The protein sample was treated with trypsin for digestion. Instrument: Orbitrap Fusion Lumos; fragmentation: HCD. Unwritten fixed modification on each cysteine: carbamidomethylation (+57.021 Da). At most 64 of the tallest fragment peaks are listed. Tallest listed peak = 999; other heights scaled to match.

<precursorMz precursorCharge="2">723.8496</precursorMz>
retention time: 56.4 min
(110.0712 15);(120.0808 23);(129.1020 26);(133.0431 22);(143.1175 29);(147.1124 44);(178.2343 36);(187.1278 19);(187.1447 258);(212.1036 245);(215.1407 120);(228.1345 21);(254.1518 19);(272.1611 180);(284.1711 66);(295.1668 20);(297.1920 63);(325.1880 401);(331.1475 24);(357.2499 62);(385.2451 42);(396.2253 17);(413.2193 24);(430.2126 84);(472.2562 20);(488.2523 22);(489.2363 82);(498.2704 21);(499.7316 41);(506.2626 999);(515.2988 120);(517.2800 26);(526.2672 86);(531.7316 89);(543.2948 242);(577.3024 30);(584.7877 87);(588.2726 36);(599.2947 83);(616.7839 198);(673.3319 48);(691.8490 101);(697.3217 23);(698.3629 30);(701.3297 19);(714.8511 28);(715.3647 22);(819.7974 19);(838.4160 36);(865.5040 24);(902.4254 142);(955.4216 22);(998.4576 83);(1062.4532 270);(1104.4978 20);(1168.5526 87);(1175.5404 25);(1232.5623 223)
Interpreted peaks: 147.1124 y1+ +K, 284.1711 y2+ +H, 413.2193 y3+ +E, 599.2947 y4+ +W, 698.3629 y5+ +V, 902.4254 y7+ +GM(ox), 1062.4532 y8+ +C, 531.7316 y8++, 1175.5404 y9+ +L, 588.2726 y9++, 1232.5623 y10+ +G, 616.7839 y10++, 673.3319 y11++ +L, 215.1407 b2+ +TL, 272.1611 b3+ +G, 385.2451 b4+ +L, 129.1020 y1-H2O+, 998.4576 y8-CH4SO+, 499.7316 y8-CH4SO++, 584.7877 y10-CH4SO++, 254.1518 b3-H2O+, 187.1447 a2+, 357.2499 a4+, 691.8490 precursor-CH4SO++, 714.8511 precursor-H2O++, 331.1475 int. GLC, 110.0712 H immonium, 133.0431 C(cam) immonium
Rank 1: TLGLCGM(ox)VWEHK, 0.99
Mods: oxidation on M7; Share of listed intensity explained: 45%; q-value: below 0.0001; Neutral mass: 1445.685 Da; Stretches of unproven order: G6-M7